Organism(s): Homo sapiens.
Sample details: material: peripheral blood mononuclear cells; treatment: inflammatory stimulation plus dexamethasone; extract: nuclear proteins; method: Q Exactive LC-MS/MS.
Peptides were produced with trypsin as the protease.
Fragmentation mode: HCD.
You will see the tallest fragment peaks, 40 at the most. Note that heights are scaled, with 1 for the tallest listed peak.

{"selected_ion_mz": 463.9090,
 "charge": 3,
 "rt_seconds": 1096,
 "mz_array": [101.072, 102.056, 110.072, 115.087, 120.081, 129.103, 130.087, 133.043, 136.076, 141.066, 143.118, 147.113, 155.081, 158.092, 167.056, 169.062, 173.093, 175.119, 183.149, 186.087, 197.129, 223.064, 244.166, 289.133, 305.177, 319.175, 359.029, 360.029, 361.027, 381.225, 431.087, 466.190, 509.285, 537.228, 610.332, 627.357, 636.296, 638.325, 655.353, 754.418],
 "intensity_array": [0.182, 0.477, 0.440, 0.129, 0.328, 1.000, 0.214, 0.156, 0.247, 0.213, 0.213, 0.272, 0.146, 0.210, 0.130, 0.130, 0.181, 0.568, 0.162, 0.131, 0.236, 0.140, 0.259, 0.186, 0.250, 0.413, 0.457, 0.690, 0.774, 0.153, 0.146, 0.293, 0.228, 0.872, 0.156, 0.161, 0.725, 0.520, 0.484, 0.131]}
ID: QLRQEVVAC(cam)MR (99%)
PTMs: carbamidomethylation on C9 | Explained intensity: 45% | Bonds covered: 5 of 10 | Protein match: SWI/SNF-related matrix-associated actin-dependent regulator of chromatin subfamily A member 2 (SMARCA2, P51531) | Location: 391-401 | Measured neutral mass: 1388.705 Da | Residues whose order the peaks leave open: Q1-E5, C9-M10
Assignments:
* 537.23 = y4
* 636.30 = y5
* 175.12 = y1
* 638.33 = b5-NH3
* 655.35 = b5
* 102.06 = Imm-E
* 319.18 = b5-H2O^2
* 466.19 = y3
* 509.29 = b4-NH3
* 158.09 = y1-NH3
* 289.13 = y2-NH3
* 101.07 = a1
* 627.36 = a5
* 133.04 = Imm-C(cam)
* 381.23 = b3-NH3
* 754.42 = b6